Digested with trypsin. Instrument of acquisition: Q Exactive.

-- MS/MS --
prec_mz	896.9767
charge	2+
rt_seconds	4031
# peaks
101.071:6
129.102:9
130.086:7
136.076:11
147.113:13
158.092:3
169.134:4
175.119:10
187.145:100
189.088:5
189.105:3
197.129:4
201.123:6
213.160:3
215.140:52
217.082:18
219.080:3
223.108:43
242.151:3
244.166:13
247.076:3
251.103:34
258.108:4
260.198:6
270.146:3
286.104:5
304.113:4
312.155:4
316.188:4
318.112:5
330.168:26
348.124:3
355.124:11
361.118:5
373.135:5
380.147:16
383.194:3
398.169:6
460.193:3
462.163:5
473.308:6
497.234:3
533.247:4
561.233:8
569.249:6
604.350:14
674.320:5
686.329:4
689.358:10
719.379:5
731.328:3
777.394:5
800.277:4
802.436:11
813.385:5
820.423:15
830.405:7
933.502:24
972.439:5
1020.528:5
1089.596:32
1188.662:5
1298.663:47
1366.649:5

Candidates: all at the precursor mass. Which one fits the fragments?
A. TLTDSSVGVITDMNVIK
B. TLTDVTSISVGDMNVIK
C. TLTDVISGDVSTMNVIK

TLTDSSVGVITDMNVIK, listed as A. Matched b and y ion counts: 11 for A, 7 for B and 6 for C.

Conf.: 0.99
Fragment ions: y1 = 147.113, y2 = 260.198, y4 = 473.308, y5 = 604.350, y6 = 719.379, y7 = 820.423, y8 = 933.502, y10 = 1089.596, y11 = 1188.662, b2 = 215.140, b3 = 316.188, y1-H2O = 129.102, y1-NH3 = 130.086, b2-H2O = 197.129, b7-H2O = 686.329, a2 = 187.145, TD-CO internal = 189.088, VI internal = 213.160, TD internal = 217.082, DM-CO internal = 219.080, DM internal = 247.076, TDS-H2O internal = 286.104, TDS internal = 304.113, LTD-H2O internal = 312.155, LTD internal = 330.168, TDM internal = 348.124, DMN internal = 361.118, TDMN internal = 462.163